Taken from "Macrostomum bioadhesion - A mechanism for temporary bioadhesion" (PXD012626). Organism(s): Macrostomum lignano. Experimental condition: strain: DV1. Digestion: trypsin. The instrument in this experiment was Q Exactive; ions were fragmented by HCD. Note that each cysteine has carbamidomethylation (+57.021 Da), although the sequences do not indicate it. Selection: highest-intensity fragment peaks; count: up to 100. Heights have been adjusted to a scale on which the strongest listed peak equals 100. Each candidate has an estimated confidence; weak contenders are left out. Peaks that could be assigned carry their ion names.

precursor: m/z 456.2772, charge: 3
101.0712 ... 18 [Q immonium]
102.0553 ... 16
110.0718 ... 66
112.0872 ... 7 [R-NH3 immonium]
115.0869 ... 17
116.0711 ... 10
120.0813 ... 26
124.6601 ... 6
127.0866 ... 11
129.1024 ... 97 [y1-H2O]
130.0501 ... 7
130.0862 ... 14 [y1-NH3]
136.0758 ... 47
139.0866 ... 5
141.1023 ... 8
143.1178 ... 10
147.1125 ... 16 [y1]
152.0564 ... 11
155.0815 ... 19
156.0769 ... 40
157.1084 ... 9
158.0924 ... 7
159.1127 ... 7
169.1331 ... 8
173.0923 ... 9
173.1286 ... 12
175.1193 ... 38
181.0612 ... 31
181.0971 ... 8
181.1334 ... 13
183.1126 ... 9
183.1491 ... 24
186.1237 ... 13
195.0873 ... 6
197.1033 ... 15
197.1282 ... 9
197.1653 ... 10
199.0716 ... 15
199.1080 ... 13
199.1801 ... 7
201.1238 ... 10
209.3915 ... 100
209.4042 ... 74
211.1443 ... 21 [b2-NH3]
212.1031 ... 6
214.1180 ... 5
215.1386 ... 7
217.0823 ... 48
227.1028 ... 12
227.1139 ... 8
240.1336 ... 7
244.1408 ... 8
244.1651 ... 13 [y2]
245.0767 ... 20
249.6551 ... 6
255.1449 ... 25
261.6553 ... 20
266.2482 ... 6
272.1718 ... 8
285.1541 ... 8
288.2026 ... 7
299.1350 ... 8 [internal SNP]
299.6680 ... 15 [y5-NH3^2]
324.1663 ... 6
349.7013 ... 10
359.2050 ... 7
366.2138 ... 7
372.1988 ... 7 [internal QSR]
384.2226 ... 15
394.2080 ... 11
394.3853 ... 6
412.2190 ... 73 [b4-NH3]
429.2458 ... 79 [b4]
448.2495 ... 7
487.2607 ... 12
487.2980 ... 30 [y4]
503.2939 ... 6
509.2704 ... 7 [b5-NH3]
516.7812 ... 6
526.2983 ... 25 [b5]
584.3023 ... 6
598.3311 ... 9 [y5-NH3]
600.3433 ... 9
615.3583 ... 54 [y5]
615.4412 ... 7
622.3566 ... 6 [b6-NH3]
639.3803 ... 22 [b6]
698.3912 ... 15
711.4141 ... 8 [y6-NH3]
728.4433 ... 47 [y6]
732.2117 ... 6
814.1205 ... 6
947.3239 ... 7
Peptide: KVSNPLIQSRPK, very high
Modified residues: none
Molecular formula: C60H107N19O17
Theoretical neutral mass: 1365.8092 Da
Share of listed intensity explained: 34%
Bond coverage: 7 of 11
Order taken from the database: K1-N4, S9-R10